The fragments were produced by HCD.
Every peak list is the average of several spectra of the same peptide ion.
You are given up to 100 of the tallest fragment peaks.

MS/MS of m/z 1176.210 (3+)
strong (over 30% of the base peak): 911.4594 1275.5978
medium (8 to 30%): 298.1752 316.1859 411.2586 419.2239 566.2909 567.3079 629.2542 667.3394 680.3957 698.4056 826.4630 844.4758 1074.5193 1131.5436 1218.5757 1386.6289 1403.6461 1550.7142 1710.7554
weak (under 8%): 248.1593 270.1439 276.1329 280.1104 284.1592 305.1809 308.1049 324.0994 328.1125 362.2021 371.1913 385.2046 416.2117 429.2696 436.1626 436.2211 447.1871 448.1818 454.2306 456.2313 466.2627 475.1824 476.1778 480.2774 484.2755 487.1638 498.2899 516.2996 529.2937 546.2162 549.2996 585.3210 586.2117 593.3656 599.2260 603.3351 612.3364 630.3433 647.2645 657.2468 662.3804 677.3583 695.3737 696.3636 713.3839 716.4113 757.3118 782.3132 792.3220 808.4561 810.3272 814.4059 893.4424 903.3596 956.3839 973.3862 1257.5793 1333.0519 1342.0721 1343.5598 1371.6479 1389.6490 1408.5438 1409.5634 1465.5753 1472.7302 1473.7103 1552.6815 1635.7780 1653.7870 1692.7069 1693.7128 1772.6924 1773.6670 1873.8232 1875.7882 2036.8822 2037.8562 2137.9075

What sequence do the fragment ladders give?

Precursor m/z 1176.210, charge 3+, neutral mass 3525.608 Da.

y ions in order from the C-terminus, measured from water plus a proton (19.018):
y2 248.1593: +229.1415 = a mass that would fit K + T
y3 305.1809: +57.0216 = G
y4 362.2021: +57.0212 = G
y5 419.2239: +57.0218 = G
y6 566.2909: +147.0670 = F
y7 667.3394: +101.0485 = T
y8 814.4059: +147.0665 = F
y9 911.4594: +97.0535 = P
y10 1074.5193: +163.0599 = Y
y11 1131.5436: +57.0243 = G
y12 1218.5757: +87.0321 = S
y13 1275.5978: +57.0221 = G
y14 1403.6461: +128.0483 = Q
y15 1550.7142: +147.0681 = F
y? 1710.7554: +160.0412 = a mass that would fit C + G
y? 1873.8232: +163.0678 = Y
y? 2036.8822: +163.0590 = Y
Intact peptide (MH+) less the final y ion: 1489.73 = a stretch that the mass alone does not identify

b ladder from the N-terminus, baseline proton = 1.007:
b? 316.1859: +315.1786 = a stretch that the mass alone does not identify
b? 429.2696: +113.0837 = L/I
b? 516.2996: +87.0300 = S
b? 603.3351: +87.0355 = S
b? 716.4113: +113.0762 = L/I
b? 844.4758: +128.0645 = Q
b? 1653.7870: +809.3112 = a stretch that the mass alone does not identify

Between the cleavages of b 844.4758 and y 2036.8822, by the precursor mass: 646.26 = a stretch that the mass alone does not identify

Together the steps give [315.1786 Da]LSSLQ[646.26 Da]YY[160.0412 Da]FQGSGYPFTFGGG[229.1415 Da], with each open stretch written as its mass. Mass does not tell L from I, so L stands for either.

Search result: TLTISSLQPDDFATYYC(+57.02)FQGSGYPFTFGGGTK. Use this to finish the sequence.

315.1786: TLT, 315.179 by calculation
646.26: PDDFAT, 646.260 by calculation
160.0412: C(+57.02), 160.031 by calculation
229.1415: TK, 229.143 by calculation
The peptide's calculated mass is 3525.607 Da.

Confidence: 0.99
Annotation:
  248.1593 y2
  276.1329 internal-FQ
  280.1104 internal-C(+57.02)F-CO
  298.1752 b3-H2O
  305.1809 y3
  308.1049 internal-C(+57.02)F
  316.1859 b3
  324.0994 internal-YC(+57.02)
  328.1125 internal-PDD
  362.2021 y4
  411.2586 b4-H2O
  416.2117 internal-SSLQ
  419.2239 y5
  429.2696 b4
  436.1626 internal-C(+57.02)FQ
  454.2306 internal-LQPD
  456.2313 y9++
  475.1824 internal-PDDF
  487.1638 internal-YYC(+57.02)
  498.2899 b5-H2O
  516.2996 b5
  546.2162 internal-PDDFA
  566.2909 y6
  585.3210 b6-H2O
  599.2260 internal-YC(+57.02)FQ
  603.3351 b6
  647.2645 internal-PDDFAT
  667.3394 y7
  698.4056 b7-H2O
  716.4113 b7
  814.4059 y8
  826.4630 b8-H2O
  844.4758 b8
  893.4424 y9-H2O
  911.4594 y9
  1074.5193 y10
  1131.5436 y11
  1218.5757 y12
  1257.5793 y13-H2O
  1275.5978 y13
  1342.0721 y24++
  1386.6289 y14-NH3
  1403.6461 y14
  1472.7302 b14-H2O
  1473.7103 b14-NH3
  1550.7142 y15
  1635.7780 b15-H2O
  1653.7870 b15
  1693.7128 y16-NH3
  1710.7554 y16
  1873.8232 y17
  2036.8822 y18
  2037.8562 y18 isotope
  2137.9075 y19